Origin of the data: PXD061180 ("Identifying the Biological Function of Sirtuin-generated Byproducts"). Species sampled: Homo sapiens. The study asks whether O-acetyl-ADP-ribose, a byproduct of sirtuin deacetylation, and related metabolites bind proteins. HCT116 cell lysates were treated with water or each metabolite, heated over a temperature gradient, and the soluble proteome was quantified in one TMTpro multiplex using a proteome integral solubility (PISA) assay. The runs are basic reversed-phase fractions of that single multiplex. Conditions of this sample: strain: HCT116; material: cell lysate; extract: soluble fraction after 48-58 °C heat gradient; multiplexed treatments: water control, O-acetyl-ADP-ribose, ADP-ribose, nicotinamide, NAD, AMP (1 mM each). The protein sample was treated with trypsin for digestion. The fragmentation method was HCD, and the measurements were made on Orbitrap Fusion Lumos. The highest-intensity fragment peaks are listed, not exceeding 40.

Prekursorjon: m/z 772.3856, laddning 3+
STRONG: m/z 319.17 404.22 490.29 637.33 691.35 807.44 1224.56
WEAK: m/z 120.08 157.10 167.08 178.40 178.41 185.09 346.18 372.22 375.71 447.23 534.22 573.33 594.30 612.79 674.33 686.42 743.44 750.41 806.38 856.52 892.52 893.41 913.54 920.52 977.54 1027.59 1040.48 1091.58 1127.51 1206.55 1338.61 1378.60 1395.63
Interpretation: [TMTpro]-GQM[Oxidation]LGLGNPSFSDPFTGGGR (near certain)
PTMs: a TMTpro tag on the N-terminus and oxidation on M3; Molecular formula: C94[13C]7H156N26[15N]2O32S; Share of listed intensity explained: 84%; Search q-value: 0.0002; Source protein: Phospholipase A-2-activating protein (PLAA, Q9Y263); Protein positions: 457-476; Species: Homo sapiens
Peak annotations: {"immonium F": 120.08, "int(PS-CO)": 157.10, "int(PS-H2O)": 167.08, "int(PS)": 185.09, "y4": 346.18, "y5": 447.23, "b2": 490.29, "int(PSFSD)": 534.22, "b3-CH4SO": 573.33, "y6": 594.30, "y12 2+": 612.79, "b3": 637.33, "y7-NH3": 674.33, "b4-CH4SO": 686.42, "y7": 691.35, "b5-CH4SO": 743.44, "b4": 750.41, "y8": 806.38, "b5": 807.44, "b6-CH4SO": 856.52, "a6": 892.52, "y9": 893.41, "b7-CH4SO": 913.54, "b6": 920.52, "b7": 977.54, "b8-CH4SO": 1027.59, "y10": 1040.48, "b8": 1091.58, "y11": 1127.51, "y12-H2O": 1206.55, "y12": 1224.56, "y13": 1338.61, "y14-NH3": 1378.60, "y14": 1395.63}